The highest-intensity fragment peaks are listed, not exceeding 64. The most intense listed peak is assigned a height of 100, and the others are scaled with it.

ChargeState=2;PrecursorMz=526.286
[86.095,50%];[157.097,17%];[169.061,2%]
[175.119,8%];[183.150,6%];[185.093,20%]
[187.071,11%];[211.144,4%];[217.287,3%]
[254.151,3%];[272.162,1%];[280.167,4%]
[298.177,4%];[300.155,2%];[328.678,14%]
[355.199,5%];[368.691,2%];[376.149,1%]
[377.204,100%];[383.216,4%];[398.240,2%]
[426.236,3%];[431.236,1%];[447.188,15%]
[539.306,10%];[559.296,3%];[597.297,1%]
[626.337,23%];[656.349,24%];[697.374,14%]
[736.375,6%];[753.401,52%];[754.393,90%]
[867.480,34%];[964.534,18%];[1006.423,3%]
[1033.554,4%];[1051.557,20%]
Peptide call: SPIGASGVAHR
Match probability: 99%
Modified residues: none
Molecular formula: C44H74N16O14
Organism: Homo sapiens
Precursor neutral mass: 1050.557 Da
Matched peaks:
y1+ +R 175.119
y3+ +AH 383.216
y5+ +GV 539.306
y6+ +S 626.337
y7+ +A 697.374
y8+ +G 754.393
y9+ +I 867.480
y10+ +P 964.534
b2+ +SP 185.093
b3+ +I 298.177
b4+ +G 355.199
b5+ +A 426.236
b3-H2O+ 280.167
a2+ 157.097
a5+ 398.240
internal PI-CO 183.150
internal PI 211.144
L/I immonium 86.095

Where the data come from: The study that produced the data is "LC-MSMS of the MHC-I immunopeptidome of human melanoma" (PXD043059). Source organism: Homo sapiens. The sample: extract: MHC class I immunoprecipitated peptides. Digestion: none; peptides measured without protease treatment. Instrument of acquisition: orbitrap.